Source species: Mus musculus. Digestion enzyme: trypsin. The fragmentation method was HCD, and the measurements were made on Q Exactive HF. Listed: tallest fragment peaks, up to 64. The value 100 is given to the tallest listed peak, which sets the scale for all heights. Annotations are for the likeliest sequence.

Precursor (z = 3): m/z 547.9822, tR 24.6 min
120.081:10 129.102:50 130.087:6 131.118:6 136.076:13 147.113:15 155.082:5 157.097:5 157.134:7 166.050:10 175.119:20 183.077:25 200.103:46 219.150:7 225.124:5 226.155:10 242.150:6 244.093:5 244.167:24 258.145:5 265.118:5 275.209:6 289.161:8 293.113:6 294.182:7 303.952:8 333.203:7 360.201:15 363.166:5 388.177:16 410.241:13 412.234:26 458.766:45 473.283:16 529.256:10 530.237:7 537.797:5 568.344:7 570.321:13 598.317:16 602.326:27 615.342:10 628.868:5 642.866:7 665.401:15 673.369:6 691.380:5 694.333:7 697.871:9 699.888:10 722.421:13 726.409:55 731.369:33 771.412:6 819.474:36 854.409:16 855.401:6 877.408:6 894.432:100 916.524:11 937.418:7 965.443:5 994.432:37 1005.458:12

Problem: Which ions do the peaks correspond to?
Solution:
y1	147.113
y2	244.167
y5	568.344
y6	665.401
y6(2+)	333.203
y7	722.421
y8	819.474
y8(2+)	410.241
y9	916.524
y9(2+)	458.766
b3	388.177
b5	598.317
b6	726.409
b7(2+)	412.234
b10(2+)	537.797
b12(2+)	642.866
b13(2+)	699.888
y1-H2O	129.102
y1-NH3	130.087
y2-H2O	226.155
b13-NH3(2+)	691.380
a5	570.321

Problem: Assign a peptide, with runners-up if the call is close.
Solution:
1. AC[+57.0215]RPIKPPGPPINPK, near certain

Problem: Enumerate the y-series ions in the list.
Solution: y1, y2, y5, y6, y7, y8 and y9.

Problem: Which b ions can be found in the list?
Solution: b3, b5, b6, b7, b10, b12 and b13.

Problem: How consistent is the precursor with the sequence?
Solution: Against the calculated m/z of 547.9801, the error is +3.8 ppm.

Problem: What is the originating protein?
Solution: Titin (Ttn, A2ASS6), residues 19586 to 19600.